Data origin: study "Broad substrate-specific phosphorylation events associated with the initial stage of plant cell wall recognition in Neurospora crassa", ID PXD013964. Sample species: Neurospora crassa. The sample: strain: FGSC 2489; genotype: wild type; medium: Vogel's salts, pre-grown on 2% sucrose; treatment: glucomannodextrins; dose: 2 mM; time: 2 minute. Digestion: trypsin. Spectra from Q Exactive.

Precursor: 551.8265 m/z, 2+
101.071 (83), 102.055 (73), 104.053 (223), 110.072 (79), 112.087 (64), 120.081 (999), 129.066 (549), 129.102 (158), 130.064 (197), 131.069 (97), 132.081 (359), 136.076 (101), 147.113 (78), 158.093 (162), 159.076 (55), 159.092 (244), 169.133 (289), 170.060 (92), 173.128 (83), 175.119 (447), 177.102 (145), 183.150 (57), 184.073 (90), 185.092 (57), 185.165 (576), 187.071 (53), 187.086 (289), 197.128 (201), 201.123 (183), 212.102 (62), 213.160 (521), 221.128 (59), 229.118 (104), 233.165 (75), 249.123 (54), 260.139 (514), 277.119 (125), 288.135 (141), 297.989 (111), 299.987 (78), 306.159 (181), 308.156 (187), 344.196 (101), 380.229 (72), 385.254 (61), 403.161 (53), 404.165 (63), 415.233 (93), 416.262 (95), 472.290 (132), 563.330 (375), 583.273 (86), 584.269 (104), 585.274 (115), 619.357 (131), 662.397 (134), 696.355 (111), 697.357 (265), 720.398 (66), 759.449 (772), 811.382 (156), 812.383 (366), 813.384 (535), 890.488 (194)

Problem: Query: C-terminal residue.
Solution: It is arginine (R).

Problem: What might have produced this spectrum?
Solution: VLMPVFALGR - 0.99

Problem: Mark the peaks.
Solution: Imm-F (120.08), y7 (759.45), a2 (185.17), b2 (213.16), y1 (175.12), y5 (563.33), Imm-M (104.05), y8 (890.49), y1-NH3 (158.09), y6 (662.40), b3 (344.20), y4 (416.26), internal-PVFA (415.23), y7++ (380.23), Imm-R-NH3 (112.09)

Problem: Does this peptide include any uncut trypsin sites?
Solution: The peptide contains none.

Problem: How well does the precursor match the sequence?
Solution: Taking 551.8257 as the calculated m/z, the error equals +1.4 ppm.